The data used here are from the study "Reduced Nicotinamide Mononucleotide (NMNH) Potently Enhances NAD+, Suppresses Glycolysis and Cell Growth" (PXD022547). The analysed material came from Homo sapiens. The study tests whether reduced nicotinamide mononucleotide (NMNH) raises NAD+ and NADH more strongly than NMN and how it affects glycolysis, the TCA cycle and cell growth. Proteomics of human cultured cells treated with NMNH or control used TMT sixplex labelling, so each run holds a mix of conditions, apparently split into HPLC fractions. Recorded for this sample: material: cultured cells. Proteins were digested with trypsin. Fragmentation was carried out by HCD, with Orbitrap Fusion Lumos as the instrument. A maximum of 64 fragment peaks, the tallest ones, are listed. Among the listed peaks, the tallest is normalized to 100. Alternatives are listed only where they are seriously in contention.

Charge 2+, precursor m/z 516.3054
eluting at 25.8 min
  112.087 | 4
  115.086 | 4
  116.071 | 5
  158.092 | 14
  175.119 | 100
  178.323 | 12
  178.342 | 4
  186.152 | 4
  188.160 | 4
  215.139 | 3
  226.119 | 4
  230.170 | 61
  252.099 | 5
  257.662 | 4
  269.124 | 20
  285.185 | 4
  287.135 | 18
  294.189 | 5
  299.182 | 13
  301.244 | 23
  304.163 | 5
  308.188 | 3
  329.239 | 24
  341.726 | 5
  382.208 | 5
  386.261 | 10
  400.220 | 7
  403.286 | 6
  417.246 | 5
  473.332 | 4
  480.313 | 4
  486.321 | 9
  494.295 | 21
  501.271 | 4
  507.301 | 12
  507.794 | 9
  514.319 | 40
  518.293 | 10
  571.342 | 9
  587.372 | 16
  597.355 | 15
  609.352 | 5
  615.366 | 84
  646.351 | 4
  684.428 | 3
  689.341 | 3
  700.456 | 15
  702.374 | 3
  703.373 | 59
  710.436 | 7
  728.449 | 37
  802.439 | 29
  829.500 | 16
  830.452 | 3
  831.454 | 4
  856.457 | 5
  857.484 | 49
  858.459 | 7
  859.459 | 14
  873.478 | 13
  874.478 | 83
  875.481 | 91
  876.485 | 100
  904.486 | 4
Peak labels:
- imm(R-NH3), 112.087
- y1-NH3+, 158.092
- y1+, 175.119
- int TI, 215.139
- whole tag, 230.170
- y2-NH3+, 287.135
- a1+, 301.244
- y2+, 304.163
- b1+, 329.239
- b2+, 386.261
- y3-NH3+, 400.220
- y3+, 417.246
- a3+, 486.321
- y4-NH3+, 501.271
- parent-H2O++, 507.301
- parent-NH3++, 507.794
- b3+, 514.319
- y4+, 518.293
- a4+, 587.372
- b4-H2O+, 597.355
- b4+, 615.366
- y5+, 646.351
- a5+, 700.456
- y6+, 703.373
- b5-H2O+, 710.436
- b5+, 728.449
- a6+, 829.500
- b6+, 857.484
Likeliest peptide: [TMT6plex]-VGQTIER (confidence 99%)
Mods: a TMT 6/10/11-plex tag on the N-terminus; Molecular formula: C41[13C]4H79N12[15N]O14; Backbone bonds with an ion: 6 of 6; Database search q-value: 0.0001; Source protein: Heterogeneous nuclear ribonucleoprotein M (HNRNPM, P52272); Observed mass: 1030.596 Da; Stretches of unproven order: none